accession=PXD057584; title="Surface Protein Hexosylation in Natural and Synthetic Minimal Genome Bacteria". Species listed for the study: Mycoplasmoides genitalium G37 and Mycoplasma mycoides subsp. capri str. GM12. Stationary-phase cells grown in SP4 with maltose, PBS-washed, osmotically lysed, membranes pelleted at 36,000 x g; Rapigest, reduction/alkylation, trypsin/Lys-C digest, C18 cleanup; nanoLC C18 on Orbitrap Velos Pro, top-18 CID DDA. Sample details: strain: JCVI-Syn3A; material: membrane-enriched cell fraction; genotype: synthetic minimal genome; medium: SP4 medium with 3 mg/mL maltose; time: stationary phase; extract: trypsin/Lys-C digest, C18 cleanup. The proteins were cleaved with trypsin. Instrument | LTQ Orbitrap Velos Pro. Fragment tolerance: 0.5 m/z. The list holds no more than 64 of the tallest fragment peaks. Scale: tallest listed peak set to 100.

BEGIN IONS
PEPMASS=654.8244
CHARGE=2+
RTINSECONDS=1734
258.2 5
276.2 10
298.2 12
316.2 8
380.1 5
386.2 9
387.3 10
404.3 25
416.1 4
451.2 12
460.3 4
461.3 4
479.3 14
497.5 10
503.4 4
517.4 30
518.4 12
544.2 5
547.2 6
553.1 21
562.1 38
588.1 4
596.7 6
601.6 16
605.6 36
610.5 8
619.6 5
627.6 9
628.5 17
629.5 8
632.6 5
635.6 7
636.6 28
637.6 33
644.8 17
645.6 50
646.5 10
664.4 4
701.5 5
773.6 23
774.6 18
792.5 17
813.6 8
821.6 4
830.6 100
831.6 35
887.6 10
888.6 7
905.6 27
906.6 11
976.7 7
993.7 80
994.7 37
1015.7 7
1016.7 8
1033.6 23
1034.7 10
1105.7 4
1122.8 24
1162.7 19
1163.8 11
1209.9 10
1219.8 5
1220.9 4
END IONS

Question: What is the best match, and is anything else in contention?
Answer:
1. VSEYGQQLQEK - 0.99

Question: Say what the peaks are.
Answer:
316.2	b3
387.3	y6++ or y3-NH3
404.3	y3
416.1	y7++
479.3	b4
497.5	y8++
517.4	y4
518.4	y4 isotope
553.1	y9-H2O++
562.1	y9++
605.6	y10++
627.6	y5-H2O
628.5	y5-NH3
629.5	y5-NH3 isotope
645.6	y5
646.5	y5 isotope
664.4	b6
773.6	y6
792.5	b7
813.6	y7-NH3
830.6	y7
831.6	y7 isotope
887.6	b8-H2O
905.6	b8
906.6	b8 isotope
976.7	y8-NH3
993.7	y8
994.7	y8 isotope
1015.7	b9-H2O
1016.7	b9-NH3
1033.6	b9
1034.7	b9 isotope
1105.7	y9-NH3
1122.8	y9
1162.7	b10
1163.8	b10 isotope
1209.9	y10

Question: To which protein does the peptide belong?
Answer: Small ribosomal subunit protein uS4 (rpsD, Q6MTW7, Mycoplasma mycoides), residues 48 to 58.

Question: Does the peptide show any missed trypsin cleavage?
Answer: Count: 0.

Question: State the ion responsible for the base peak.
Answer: m/z 830.6 corresponds to y7, i.e. the last 7 residues (GQQLQEK), charge 1+.

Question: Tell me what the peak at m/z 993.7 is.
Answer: What appears at m/z 993.7 is y8, namely the last 8 residues (YGQQLQEK), charge 1+.